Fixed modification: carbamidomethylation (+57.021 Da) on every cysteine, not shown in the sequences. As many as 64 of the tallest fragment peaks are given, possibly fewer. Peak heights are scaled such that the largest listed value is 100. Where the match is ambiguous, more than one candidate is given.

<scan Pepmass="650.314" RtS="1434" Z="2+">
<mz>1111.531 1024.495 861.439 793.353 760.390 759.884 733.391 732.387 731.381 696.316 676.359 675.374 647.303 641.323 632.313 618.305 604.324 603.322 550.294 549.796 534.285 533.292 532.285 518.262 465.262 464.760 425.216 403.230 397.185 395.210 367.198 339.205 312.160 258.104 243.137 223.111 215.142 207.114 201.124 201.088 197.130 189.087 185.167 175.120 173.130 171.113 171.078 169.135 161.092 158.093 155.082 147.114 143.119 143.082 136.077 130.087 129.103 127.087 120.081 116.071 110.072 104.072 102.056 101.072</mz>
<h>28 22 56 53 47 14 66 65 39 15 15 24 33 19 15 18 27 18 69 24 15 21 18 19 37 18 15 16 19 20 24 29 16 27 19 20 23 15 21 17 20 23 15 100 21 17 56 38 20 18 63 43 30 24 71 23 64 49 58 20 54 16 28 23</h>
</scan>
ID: STSYTLEDLDR - confident, 99%
Modifications: none | Theoretical neutral mass: 1298.5990 Da | Intensity explained: 29% | Precursor neutral mass: 1298.613 Da
Assigned peaks:
m/z 175.120: y1
m/z 136.077: immonium Y
m/z 861.439: y7
m/z 171.078: b2-H2O
m/z 760.390: y6
m/z 647.303: y5
m/z 1111.531: y9
m/z 102.056: immonium E
m/z 258.104: b3-H2O
m/z 189.087: b2
m/z 1024.495: y8
m/z 161.092: a2
m/z 518.262: y4
m/z 158.093: y1-NH3
m/z 403.230: y3

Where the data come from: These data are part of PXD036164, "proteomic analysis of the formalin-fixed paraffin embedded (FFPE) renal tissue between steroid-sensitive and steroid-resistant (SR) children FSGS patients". Source species: Homo sapiens. Experimental condition: material: kidney biopsy, formalin-fixed paraffin-embedded; clinical group: focal segmental glomerulosclerosis (children). Proteolysis was carried out with trypsin. Spectra from Q Exactive HF, fragmentation method HCD.